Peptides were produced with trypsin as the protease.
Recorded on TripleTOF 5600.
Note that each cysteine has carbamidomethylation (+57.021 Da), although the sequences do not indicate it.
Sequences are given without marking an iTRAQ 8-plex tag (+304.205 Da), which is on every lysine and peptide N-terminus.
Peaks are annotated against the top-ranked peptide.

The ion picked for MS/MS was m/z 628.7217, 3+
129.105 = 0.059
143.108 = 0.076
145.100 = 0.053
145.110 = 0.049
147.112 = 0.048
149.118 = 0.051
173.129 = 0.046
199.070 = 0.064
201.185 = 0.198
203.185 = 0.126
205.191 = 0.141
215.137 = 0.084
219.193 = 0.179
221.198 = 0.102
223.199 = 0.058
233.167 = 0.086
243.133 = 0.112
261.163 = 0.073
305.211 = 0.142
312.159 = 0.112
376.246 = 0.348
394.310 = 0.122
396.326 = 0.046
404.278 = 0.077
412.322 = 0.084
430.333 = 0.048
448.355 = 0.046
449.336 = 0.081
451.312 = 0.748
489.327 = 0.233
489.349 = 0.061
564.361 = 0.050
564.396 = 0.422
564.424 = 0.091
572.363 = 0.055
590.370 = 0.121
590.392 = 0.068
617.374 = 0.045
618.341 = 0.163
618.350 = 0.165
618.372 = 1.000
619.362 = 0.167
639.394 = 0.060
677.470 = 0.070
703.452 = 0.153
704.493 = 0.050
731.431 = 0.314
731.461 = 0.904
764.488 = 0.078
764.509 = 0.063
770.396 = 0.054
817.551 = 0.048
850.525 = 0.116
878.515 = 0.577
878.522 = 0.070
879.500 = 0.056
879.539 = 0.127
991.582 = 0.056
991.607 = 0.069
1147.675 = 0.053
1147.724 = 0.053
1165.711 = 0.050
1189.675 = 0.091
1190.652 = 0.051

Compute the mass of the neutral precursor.
1883.143 Da [(m/z − 1.00728) × 3].

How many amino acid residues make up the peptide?
It contains 11 residues.

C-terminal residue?
Lysine, symbol K.

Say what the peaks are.
y1 +K (451.312), y2 +L (564.396), y3 +L (677.470), y4 +S (764.509), b1 +A (376.246), b2 +L (489.327), b3 +E (618.372), b4 +L (731.461), b5 +F (878.522), b6 +L (991.607), b8-H2O (1189.675), a3 (590.370), a5 (850.525), LE-CO internal (215.137), LE internal (243.133), cleaved tag (305.211)

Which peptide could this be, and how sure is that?
ALELFLESLLK (high)

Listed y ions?
y1, y2, y3 and y4.

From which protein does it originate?
Transcription factor CBF/NF-Y/archaeal histone domain-containing protein (DRAP1, A0ABI7ZSZ1), residues 41 to 51.

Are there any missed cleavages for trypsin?
No, none.